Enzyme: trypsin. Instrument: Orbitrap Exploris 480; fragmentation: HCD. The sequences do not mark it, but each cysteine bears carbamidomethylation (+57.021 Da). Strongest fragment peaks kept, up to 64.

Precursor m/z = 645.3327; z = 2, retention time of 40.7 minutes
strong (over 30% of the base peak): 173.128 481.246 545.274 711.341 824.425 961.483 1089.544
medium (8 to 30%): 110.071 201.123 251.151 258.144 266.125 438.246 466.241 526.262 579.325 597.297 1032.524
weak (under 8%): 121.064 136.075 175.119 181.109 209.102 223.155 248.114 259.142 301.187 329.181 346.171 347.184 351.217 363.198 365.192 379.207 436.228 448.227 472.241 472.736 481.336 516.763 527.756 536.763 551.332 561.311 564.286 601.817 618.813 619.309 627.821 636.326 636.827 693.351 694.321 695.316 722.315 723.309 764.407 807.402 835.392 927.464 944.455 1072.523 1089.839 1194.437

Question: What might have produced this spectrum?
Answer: SIGAHLNAYSTR
Confidence: 0.99

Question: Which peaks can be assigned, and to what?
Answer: y_7 824.425, y_6 711.341, y_10 1089.544, y_8 2+ 481.246, y_8 961.483, y_10 2+ 545.274, a_2 173.128, y_5 597.297, b_3 258.144, b_5 466.241, immonium H 110.071, a_5 438.246, int GAH 266.125, y_4 526.262, b_6 579.325, b_2 201.123, y_9 1032.524, int HL 251.151, a_6 551.332, y_3 363.198, y_1 175.119, int HL-CO 223.155, int IGAH 379.207, y_6-NH3 694.321, precursor-H2O 2+ isotope 636.827, precursor-H2O 2+ 636.326, y_9 2+ 516.763, b_5-H2O 448.227, y_11 2+ 601.817, b_8 764.407, y_2-NH3 259.142, y_8-NH3 2+ 472.736, y_10-NH3 2+ 536.763, b_4 329.181, y_10-NH3 1072.523, int AH 209.102, y_8-NH3 944.455, b_9 927.464, b_7 2+ 347.184, y_8-H2O 2+ 472.241, b_6-H2O 561.311, y_7-NH3 807.402, immonium Y 136.075, y_3-NH3 346.171, int AHLN 436.228, a_4 301.187, int HLN 365.192, int AH-CO 181.109